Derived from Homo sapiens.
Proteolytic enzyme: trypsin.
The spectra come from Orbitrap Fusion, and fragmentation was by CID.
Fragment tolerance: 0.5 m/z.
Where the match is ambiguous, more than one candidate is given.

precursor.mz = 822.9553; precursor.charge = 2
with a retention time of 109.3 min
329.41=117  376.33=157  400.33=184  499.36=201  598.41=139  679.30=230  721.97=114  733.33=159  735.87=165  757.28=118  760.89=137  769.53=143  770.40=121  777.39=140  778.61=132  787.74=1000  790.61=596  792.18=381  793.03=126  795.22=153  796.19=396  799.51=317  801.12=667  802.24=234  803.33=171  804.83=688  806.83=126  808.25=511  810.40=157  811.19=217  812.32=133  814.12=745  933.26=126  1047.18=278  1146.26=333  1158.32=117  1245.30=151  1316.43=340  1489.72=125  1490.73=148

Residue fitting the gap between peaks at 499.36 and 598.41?
Observed 99.05, residue mass 99.07, matched to valine (V).

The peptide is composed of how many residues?
Length: 13 residues.

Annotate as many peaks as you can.
y6	733.33
y8 +SL	933.26
y9 +N	1047.18
y10 +V	1146.26
y11 +V	1245.30
y12 +A	1316.43
b2 +[TMT6plex]-VA	400.33
b3 +V	499.36
b4 +V	598.41
b6 +NS	799.51
parent-H2O(2+)	814.12

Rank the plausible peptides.
1) [TMT6plex]-VAVVNSLGLNNC[Carbamidomethyl]R (prob. 99%)